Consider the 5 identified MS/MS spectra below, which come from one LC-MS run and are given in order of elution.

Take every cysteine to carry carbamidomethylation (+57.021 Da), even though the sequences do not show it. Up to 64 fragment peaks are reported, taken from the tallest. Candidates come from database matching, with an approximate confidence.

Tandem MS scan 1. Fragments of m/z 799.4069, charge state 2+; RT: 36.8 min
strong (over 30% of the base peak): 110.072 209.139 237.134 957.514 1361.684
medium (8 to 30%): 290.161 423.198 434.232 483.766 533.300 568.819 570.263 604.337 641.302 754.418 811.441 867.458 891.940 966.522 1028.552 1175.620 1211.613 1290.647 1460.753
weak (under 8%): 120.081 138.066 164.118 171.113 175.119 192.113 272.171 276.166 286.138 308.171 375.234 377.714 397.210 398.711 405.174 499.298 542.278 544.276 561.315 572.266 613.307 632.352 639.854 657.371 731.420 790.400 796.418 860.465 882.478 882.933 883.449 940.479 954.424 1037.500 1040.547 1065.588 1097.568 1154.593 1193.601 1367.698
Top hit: HVADFAPEVAWVTR
Confidence: 0.99
PTMs: none
Molecular formula: C74H108N20O20
Theoretical neutral mass: 1596.8049 Da
From protein: Bifunctional glutamate/proline--tRNA ligase (EPRS1, P07814)
Protein's organism: Homo sapiens
Measured neutral mass: 1596.799 Da
Order not shown by the fragments: none
Assignments: Imm-H 110.072; Imm-F 120.081; int. VA 171.113; y1 175.119; a2 209.139; b2 237.134; y2 276.166; int. VAD 286.138; b3-H2O 290.161; b3 308.171; y3 375.234; int. APEV 397.210; int. ADFA 405.174; b4 423.198; y4 561.315; b5 570.263; a6 613.307; y5 632.352; b6 641.302; y6 731.420; prec-H2O²⁺ 790.400; y7 860.465; y8-NH3 940.479; y8 957.514; y9 1028.552; b10 1037.500; y10 1175.620; y11 1290.647; y12 1361.684; y13 1460.753

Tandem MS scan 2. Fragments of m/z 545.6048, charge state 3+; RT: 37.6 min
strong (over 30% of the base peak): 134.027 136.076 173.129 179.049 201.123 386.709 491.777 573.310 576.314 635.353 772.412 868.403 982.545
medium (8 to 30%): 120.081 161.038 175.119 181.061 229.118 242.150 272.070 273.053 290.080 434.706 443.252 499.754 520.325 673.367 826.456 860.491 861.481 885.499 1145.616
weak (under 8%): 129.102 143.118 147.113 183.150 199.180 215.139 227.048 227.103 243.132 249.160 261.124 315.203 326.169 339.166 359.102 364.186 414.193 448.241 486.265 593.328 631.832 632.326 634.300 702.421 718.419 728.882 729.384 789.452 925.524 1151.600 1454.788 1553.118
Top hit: CQ(deam)SIYPLHDVFVR
Confidence: 0.99
PTMs: deamidation on Q2
Molecular formula: C74H111N19O21S
Theoretical neutral mass: 1633.7923 Da
From protein: Small ribosomal subunit protein eS1 (RPS3A, P61247)
Protein's organism: Homo sapiens
Measured neutral mass: 1633.793 Da
Order not shown by the fragments: C1-Q2, S3-I4, V10-V12
Assignments: Imm-F 120.081; Imm-Y 136.076; int. SI-CO 173.129; y1 175.119; int. SI 201.123; int. YP 261.124; b2-H2O 272.070; b2-NH3 273.053; b2 290.080; b3-H2O 359.102; int. SIY 364.186; y6²⁺ 386.709; y7²⁺ 443.252; y8²⁺ 491.777; y4 520.325; y9²⁺ 573.310; y5 635.353; y11²⁺ 673.367; y12-H2O²⁺ 728.882; y12-NH3²⁺ 729.384; y6 772.412; y7 885.499; y8 982.545; y9 1145.616

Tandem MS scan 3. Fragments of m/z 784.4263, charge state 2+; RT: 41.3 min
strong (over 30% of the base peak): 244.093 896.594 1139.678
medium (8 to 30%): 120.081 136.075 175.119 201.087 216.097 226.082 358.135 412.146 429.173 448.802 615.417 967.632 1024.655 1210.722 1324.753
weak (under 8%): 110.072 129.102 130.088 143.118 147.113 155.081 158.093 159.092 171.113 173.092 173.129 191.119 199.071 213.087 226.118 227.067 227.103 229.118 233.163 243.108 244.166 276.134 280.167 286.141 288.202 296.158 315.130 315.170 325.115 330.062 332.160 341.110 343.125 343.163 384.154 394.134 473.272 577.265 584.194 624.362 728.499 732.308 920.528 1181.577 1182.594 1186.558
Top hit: NENAN(deam)GAPAITLLIR
Confidence: 0.99
PTMs: deamidation on N5
Molecular formula: C67H114N20O23
Theoretical neutral mass: 1566.8366 Da
From protein: FACT complex subunit SPT16 (SUPT16H, Q9Y5B9)
Protein's organism: Homo sapiens
Measured neutral mass: 1566.838 Da
Order not shown by the fragments: N1-E2, P8-A9, T11-L13
Assignments: y1-NH3 158.093; y1 175.119; a2 216.097; b2-H2O 226.082; int. GAP 226.118; b2-NH3 227.067; b2 244.093; y2 288.202; int. ENA 315.130; b3-NH3 341.110; b3 358.135; b4-NH3 412.146; b4 429.173; y8²⁺ 448.802; b6-NH3 584.194; y5 615.417; y6 728.499; y8 896.594; y9 967.632; y10 1024.655; y11 1139.678; y12 1210.722; y13 1324.753

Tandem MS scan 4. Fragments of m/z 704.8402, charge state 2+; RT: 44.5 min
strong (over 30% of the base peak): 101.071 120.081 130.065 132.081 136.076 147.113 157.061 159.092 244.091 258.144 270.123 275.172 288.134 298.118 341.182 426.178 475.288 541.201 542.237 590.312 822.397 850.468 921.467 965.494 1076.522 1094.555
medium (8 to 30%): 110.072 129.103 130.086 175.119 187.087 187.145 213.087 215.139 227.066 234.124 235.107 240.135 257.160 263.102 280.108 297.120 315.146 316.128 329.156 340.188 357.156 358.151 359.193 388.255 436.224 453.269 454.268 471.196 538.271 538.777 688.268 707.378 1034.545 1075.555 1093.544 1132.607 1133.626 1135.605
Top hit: EWQDFLDSLQK
Confidence: 0.99
PTMs: none
Molecular formula: C64H93N15O21
Theoretical neutral mass: 1407.6670 Da
From protein: Nucleolar protein 16 (NOP16, Q9Y3C1)
Protein's organism: Homo sapiens
Measured neutral mass: 1407.666 Da
Order not shown by the fragments: E1-W2, F5-L6
Assignments: Imm-Q 101.071; Imm-F 120.081; y1-H2O 129.103; y1-NH3 130.086; y1 147.113; Imm-W 159.092; int. DF-CO 235.107; int. QD 244.091; y2-H2O 257.160; y2-NH3 258.144; int. DF 263.102; y2 275.172; a2 288.134; b2-H2O 298.118; int. WQ 315.146; b2 316.128; y3 388.255; b3-H2O 426.178; y4 475.288; y9-H2O²⁺ 538.271; y9-H2O²⁺ M+1 538.777; b4-H2O 541.201; y5 590.312; b5-H2O 688.268; y7 850.468; y8 965.494; y9-H2O 1075.555; y9-NH3 1076.522; y9 1093.544; y9 M+1 1094.555

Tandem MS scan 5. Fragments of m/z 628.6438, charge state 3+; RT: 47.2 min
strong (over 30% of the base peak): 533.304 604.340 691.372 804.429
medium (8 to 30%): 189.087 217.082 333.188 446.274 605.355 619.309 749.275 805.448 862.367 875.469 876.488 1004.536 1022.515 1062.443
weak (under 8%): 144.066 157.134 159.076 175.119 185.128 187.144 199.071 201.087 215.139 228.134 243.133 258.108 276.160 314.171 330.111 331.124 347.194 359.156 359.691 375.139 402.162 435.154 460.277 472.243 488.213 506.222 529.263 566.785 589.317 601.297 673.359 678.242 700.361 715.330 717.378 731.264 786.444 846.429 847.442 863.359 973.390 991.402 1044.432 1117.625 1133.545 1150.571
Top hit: (ac)-STGEAFVQFASQEIAEK
Confidence: 0.90
PTMs: acetylation on the N-terminus
Molecular formula: C83H126N20O30
Theoretical neutral mass: 1882.8949 Da
Measured neutral mass: 1882.910 Da
Order not shown by the fragments: S1-V7, F9-S11, E16-K17
Assignments: y2 276.160; y3 347.194; y4 460.277; y10-H2O²⁺ 566.785; y5 589.317; y6-NH3 700.361; y6 717.378; y9 1022.515; y10-NH3 1133.545; y10 1150.571

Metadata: Sample organism: Homo sapiens. The method of fragmentation was HCD.